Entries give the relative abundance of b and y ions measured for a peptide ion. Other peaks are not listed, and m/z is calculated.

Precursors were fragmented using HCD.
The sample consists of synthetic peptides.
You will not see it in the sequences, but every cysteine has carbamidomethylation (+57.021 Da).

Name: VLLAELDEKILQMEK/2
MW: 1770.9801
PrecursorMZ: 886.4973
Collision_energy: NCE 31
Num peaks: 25
147.113 370 y1
213.160 999 b2
276.155 180 y2
326.244 509 b3
397.281 230 b4
407.196 220 y3
526.324 260 b5
535.254 270 y4
567.297 70 y9^2
648.339 330 y5
688.361 330 y11^2
723.879 480 y12^2
761.423 210 y6
780.421 829 y13^2
836.963 290 y14^2
883.477 150 b8
889.518 170 y7
1018.560 310 y8
1124.656 180 b10
1133.587 579 y9
1237.740 120 b11
1246.671 549 y10
1375.714 420 y11
1446.751 519 y12
1559.835 260 y13

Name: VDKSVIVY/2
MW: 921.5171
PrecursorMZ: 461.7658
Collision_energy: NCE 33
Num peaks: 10
182.081 999 y1
215.103 40 b2
281.150 210 y2
343.198 130 b3
430.230 120 b4
529.298 290 b5
642.382 430 b6
708.429 20 y6
741.451 70 b7
823.456 20 y7

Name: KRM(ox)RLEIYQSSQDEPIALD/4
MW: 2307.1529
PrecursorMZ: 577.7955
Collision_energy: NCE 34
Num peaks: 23
134.045 659 y1
247.129 440 y2
318.166 40 y3
412.229 80 b9^3
415.737 40 b6^2
431.250 20 y4
441.240 20 b10^3
472.279 100 b7^2
512.937 20 b12^3
528.303 140 y5
551.279 180 b13^3
553.811 240 b8^2
594.293 80 b14^3
617.840 370 b9^2
626.644 60 b15^3
657.345 30 y6
661.356 170 b10^2
704.872 160 b11^2
768.901 310 b12^2
826.415 500 b13^2
890.936 999 b14^2
996.004 30 b16^2
1031.523 40 b17^2

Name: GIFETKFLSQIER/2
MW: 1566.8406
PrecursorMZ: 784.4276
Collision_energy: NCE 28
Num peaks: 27
171.113 50 b2
175.119 180 y1
304.162 90 y2
318.181 210 b3
417.246 60 y3
447.224 150 b4
510.795 60 y8^2
545.304 80 y4
548.271 200 b5
561.319 230 y9^2
625.841 170 y10^2
632.336 440 y5
676.366 70 b6
699.375 679 y11^2
745.420 460 y6
755.917 70 y12^2
823.435 210 b7
892.489 999 y7
936.519 150 b8
1020.584 390 y8
1023.551 20 b9
1121.631 360 y9
1151.609 40 b10
1250.674 130 y10
1264.694 10 b11
1393.736 50 b12
1397.742 70 y11

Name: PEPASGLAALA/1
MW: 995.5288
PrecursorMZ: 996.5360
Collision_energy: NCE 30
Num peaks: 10
227.103 669 b2
324.155 180 b3
395.193 559 b4
482.225 290 b5
539.246 280 b6
652.330 669 b7
723.367 819 b8
770.441 629 y9
794.404 999 b9
907.488 500 b10

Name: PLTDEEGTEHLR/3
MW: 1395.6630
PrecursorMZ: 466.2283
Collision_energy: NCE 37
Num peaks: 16
175.119 529 y1
211.144 150 b2
213.135 90 y3^2
288.203 460 y2
356.690 30 y6^2
425.262 320 y3
427.219 60 b4
554.305 160 y4
556.261 30 b5
593.770 40 y10^2
655.352 100 y5
712.374 999 y6
841.416 210 y7
970.459 160 y8
1085.486 140 y9
1186.533 50 y10

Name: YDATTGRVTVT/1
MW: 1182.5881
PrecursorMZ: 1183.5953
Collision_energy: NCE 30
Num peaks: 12
279.098 10 b2
350.135 10 b3
451.182 20 b4
575.351 10 y5
632.373 20 y6
733.420 10 y7
765.353 100 b7
834.468 20 y8
864.421 20 b8
905.505 999 y9
965.469 20 b9
1064.537 130 b10

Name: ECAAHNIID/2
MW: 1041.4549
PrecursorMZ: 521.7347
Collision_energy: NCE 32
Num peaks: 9
134.045 212 y1
247.129 363 y2
290.081 106 b2
342.132 515 b6^2
398.674 106 b7^2
569.214 197 b5
683.257 908 b6
753.389 76 y7
796.341 999 b7

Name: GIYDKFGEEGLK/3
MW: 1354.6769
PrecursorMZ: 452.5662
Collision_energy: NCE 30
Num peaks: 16
147.113 250 y1
171.113 250 b2
260.197 60 y2
317.218 200 y3
391.198 30 b7^2
446.261 160 y4
454.248 490 y8^2
511.761 380 y9^2
575.304 60 y5
593.293 999 y10^2
632.325 689 y6
779.393 939 y7
781.388 40 b7
907.488 230 y8
1022.515 150 y9
1039.473 50 b9

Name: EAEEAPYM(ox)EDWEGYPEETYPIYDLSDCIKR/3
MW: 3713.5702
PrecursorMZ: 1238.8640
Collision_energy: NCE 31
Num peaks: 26
175.119 190 y1
201.087 280 b2
303.214 70 y2
330.130 490 b3
416.298 50 y3
446.239 60 y7^2
459.172 130 b4
530.209 110 b5
576.329 270 y4
585.285 70 y9^2
690.353 509 y11^2
691.356 290 y5
771.885 100 y12^2
778.388 300 y6
891.472 340 y7
937.361 50 b8
999.977 190 y16^2
1006.499 280 y8
1110.020 50 y18^2
1169.562 390 y9
1282.646 80 y10
1379.699 999 y11
1389.616 30 y22^2
1542.762 80 y12
1643.810 50 y13
1998.948 70 y16

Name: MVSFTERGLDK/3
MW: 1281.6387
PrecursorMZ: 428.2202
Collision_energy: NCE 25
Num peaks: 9
147.113 60 y1
231.116 80 b2
262.140 20 y2
409.722 30 y7^2
483.256 70 y8^2
526.772 999 y9^2
576.306 350 y10^2
588.346 10 y5
818.437 40 y7

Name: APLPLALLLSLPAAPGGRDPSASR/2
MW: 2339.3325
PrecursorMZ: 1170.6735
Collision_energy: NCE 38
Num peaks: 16
169.097 80 b2
175.119 120 y1
282.181 330 b3
379.234 70 b4
492.318 90 b5
517.273 999 y5
563.355 70 b6
632.300 40 y6
676.439 80 b7
789.523 50 b8
832.958 30 y17^2
999.497 40 y10
1030.087 50 y21^2
1238.624 120 y13
1438.740 40 y15
1824.074 110 b19